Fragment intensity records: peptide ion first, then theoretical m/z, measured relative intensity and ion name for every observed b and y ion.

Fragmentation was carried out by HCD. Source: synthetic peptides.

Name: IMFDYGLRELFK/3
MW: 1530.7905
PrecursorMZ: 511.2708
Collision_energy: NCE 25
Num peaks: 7
147.113 2 y1
245.132 7 b2
294.181 1 y2
513.293 12 y8²⁺
570.806 6 y9²⁺
644.340 100 y10²⁺
709.860 53 y11²⁺

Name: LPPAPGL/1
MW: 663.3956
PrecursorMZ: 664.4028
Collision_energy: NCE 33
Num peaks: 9
211.144 33 b2
286.176 58 y3
308.197 23 b3
357.213 4 y4
379.234 52 b4
454.266 10 y5
476.287 3 b5
533.308 3 b6
551.319 100 y6

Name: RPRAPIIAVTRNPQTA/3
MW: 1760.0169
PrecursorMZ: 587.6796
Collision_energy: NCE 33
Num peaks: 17
191.103 100 y2
241.153 20 b4²⁺
346.222 80 b6²⁺
402.764 100 b7²⁺
416.214 40 y4
438.282 100 b8²⁺
487.817 60 b9²⁺
616.391 20 b11²⁺
673.412 60 b12²⁺
676.388 20 y13²⁺
686.358 20 y6
785.968 60 b14²⁺
787.406 80 y7
802.965 80 y15²⁺
886.474 60 y8
957.511 100 y9
1070.595 40 y10

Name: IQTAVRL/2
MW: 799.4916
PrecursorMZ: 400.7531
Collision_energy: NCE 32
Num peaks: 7
242.150 11 b2
335.206 16 b6²⁺
387.271 6 y3
458.309 23 y4
559.356 100 y5
669.404 13 b6
687.415 34 y6

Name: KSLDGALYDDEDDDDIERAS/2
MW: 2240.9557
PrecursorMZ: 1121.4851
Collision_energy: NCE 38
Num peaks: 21
177.087 2 y2
216.134 14 b2
329.218 19 b3
333.188 45 y3
444.245 29 b4
462.231 19 y4
501.267 3 b5
572.304 23 b6
575.315 100 y5
685.388 12 b7
690.342 67 y6
805.369 45 y7
848.451 4 b8
920.396 38 y8
963.478 2 b9
1035.422 14 y9
1078.505 2 b10
1164.465 23 y10
1279.492 21 y11
1394.519 9 y12
1557.582 4 y13

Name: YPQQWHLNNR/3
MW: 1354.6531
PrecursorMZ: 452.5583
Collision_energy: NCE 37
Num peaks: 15
175.119 21 y1
261.123 3 b2
289.162 12 y2
327.178 34 y5²⁺
389.182 1 b3
403.205 53 y3
420.217 10 y6²⁺
516.289 100 y4
534.257 4 b8²⁺
548.276 6 y8²⁺
596.802 4 y9²⁺
653.348 72 y5
839.427 51 y6
967.486 29 y7
1095.544 6 y8

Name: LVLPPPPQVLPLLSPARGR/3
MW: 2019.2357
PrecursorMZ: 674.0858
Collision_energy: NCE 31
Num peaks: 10
213.160 33 b2
326.244 5 b3
589.872 1 y11²⁺
653.901 3 y12²⁺
702.428 13 y13²⁺
750.954 51 y14²⁺
799.480 67 y15²⁺
848.007 100 y16²⁺
904.549 11 y17²⁺
966.584 1 y9

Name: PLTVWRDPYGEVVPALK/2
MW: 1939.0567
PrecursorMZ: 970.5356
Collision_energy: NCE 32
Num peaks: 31
147.113 10 y1
211.144 6 b2
260.197 24 y2
312.192 6 b3
331.234 6 y3
411.260 3 b4
428.287 100 y4
527.355 9 y5
564.795 2 b9²⁺
593.306 2 b10²⁺
626.424 2 y6
657.828 39 b11²⁺
707.362 24 b12²⁺
753.441 5 b6
756.896 6 b13²⁺
805.422 3 b14²⁺
812.488 1 y8
840.941 2 b15²⁺
865.467 2 y15²⁺
868.468 20 b7
1072.604 6 y10
1128.584 3 b9
1185.605 2 b10
1314.648 24 b11
1343.732 2 y12
1413.716 20 b12
1512.785 55 b13
1529.811 2 y13
1680.874 5 b15
1729.927 1 y15
1793.958 3 b16